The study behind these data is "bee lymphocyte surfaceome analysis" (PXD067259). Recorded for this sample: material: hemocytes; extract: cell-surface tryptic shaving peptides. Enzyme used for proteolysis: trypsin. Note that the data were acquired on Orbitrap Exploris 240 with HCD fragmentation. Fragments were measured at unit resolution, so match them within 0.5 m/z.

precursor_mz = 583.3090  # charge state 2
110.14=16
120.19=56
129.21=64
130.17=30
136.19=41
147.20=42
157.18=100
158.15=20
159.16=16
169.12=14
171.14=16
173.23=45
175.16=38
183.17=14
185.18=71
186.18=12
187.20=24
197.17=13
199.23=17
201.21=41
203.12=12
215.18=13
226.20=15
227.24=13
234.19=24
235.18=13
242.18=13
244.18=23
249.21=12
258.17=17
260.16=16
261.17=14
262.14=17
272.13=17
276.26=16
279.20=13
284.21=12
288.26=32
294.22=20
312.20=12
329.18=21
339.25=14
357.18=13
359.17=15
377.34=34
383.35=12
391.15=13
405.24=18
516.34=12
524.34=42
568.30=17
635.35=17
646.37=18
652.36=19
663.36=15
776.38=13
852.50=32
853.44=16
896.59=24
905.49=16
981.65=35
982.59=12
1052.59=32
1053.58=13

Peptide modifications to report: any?
No modifications to list.

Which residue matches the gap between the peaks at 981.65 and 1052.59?
That is a gap of 70.94, so it matches alanine (A) (residue mass 71.04).

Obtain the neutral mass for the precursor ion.
Multiplying (m/z − 1.00728) by 2 gives a neutral mass of 1164.603 Da.

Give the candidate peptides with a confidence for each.
1. IAESLQFTEK - secure

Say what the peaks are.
{"y1": 147.20, "y2": 276.26, "y3": 377.34, "y4": 524.34, "y5": 652.36, "y7": 852.50, "y8": 981.65, "y9": 1052.59, "b2": 185.18, "y1-H2O": 129.21, "y2-H2O": 258.17, "y5-NH3": 635.35, "a2": 157.18, "y6++ or b4-H2O": 383.35, "immonium F": 120.19, "y7 M+1": 853.44, "y8 M+1": 982.59, "y9 M+1": 1053.58}

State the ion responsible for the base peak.
The ion observed at m/z 157.18 is a2. It represents the first 2 residues (IA), charge 1+, minus CO.

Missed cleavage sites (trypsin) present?
Missed cleavages: none.

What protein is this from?
UDP-xylose and UDP-N-acetylglucosamine transporter (LOC725569, A0A7M7L1K5), residues 321 to 330.